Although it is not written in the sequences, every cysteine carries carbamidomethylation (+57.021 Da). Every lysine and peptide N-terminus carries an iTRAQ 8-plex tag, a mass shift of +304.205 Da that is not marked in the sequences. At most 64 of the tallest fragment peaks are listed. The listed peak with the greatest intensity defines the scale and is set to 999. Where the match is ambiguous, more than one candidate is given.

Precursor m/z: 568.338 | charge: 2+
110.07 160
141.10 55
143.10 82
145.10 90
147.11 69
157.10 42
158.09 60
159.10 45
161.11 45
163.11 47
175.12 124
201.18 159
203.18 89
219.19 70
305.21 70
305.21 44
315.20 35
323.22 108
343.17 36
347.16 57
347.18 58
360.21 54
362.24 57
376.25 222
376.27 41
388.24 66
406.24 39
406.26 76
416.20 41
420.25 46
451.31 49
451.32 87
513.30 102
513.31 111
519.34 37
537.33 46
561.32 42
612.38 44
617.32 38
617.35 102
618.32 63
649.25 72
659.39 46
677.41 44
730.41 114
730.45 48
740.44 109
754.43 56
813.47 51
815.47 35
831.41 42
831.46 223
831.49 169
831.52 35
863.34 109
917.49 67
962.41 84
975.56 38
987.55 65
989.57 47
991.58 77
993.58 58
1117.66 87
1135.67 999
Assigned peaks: y1 +R (175.12) | y7 (617.35) | y8 +I (730.41) | b1 +T (406.26) | b2 +I (519.34) | b4 +GT (677.41) | y4-NH3 (343.17) | p (1135.67) | cleaved tag (305.21)
Putative peptide: TIGTVGAGR, high
Elemental formula: C41[13C]7H86N15[15N]O15
Share of listed intensity explained: 28%
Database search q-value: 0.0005
Protein's organism: Arachis hypogaea
Measured neutral mass: 1134.661 Da
Residues whose order the peaks leave open: G3-T4, V5-G8

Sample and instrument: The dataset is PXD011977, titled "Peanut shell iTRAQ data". Sample: Arachis hypogaea. Recorded for this sample: run type: fraction series; material: shell; extract: high-pH reversed-phase peptide fraction; itraq channels: mixed treatment conditions. Protease for the digest: trypsin. Instrument for these spectra: TripleTOF 5600.